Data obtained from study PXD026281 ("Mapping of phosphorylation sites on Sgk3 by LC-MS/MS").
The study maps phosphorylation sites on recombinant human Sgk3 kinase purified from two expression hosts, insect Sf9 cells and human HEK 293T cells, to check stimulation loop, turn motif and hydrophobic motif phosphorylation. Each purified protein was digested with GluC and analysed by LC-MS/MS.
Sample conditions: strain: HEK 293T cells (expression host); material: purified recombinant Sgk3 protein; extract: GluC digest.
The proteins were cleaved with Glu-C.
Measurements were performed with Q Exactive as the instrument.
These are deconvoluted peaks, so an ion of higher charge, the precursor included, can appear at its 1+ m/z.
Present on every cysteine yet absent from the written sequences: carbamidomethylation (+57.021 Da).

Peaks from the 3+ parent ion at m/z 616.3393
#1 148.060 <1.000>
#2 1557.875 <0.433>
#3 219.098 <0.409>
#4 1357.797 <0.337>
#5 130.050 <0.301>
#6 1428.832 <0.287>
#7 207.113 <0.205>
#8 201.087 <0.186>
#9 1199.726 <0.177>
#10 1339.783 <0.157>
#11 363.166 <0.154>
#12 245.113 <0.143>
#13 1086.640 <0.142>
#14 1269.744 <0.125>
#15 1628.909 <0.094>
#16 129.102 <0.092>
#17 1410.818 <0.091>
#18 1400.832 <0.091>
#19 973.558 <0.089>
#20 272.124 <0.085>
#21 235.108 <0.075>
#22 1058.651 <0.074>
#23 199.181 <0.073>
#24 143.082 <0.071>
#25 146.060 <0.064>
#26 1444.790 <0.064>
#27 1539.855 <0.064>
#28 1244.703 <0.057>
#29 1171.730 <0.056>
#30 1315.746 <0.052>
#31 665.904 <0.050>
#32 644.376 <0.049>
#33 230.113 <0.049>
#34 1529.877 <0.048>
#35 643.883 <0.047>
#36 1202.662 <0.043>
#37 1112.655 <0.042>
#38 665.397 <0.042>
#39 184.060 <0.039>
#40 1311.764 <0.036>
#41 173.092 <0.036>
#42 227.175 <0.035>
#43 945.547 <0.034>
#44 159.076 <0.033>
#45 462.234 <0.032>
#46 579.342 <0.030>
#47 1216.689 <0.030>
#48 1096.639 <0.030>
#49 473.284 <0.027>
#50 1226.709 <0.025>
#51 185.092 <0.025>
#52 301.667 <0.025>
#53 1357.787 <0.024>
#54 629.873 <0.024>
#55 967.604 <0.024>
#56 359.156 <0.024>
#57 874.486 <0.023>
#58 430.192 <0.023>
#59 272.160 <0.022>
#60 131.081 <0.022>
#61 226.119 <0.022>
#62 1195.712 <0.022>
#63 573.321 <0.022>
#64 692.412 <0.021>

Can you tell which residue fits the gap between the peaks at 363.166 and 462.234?
Between the peaks lies a gap of 99.068, matching valine (V), for which the residue mass is 99.068.

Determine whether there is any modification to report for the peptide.
The answer is no.

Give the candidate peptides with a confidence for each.
1) SFQVKRQVLLSAAEAAE | 0.99

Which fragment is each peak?
130.050 y1-18 | 131.081 int SA-28 | 143.082 int AA | 148.060 y1 | 159.076 int SA | 199.181 int LL-28 | 201.087 y2-18 | 207.113 a2 | 219.098 y2 | 227.175 int LL | 230.113 int SAA | 235.108 b2 | 272.124 y3-18 | 272.160 int LSA | 359.156 int SAAE | 363.166 b3 | 462.234 b4 | 643.883 b11^2 | 874.486 b7 | 973.558 b8 | 1058.651 a9 | 1086.640 b9 | 1171.730 a10 | 1199.726 b10 | 1339.783 b12-18 | 1357.797 b12 | 1400.832 a13 | 1410.818 b13-18 | 1428.832 b13 | 1529.877 a14 | 1539.855 b14-18 | 1557.875 b14 | 1628.909 b15

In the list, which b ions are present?
b2, b3, b4, b7, b8, b9, b10, b11, b12, b13, b14 and b15.

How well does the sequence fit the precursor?
Referenced to the computed m/z of 616.3389, the error is +0.7 ppm.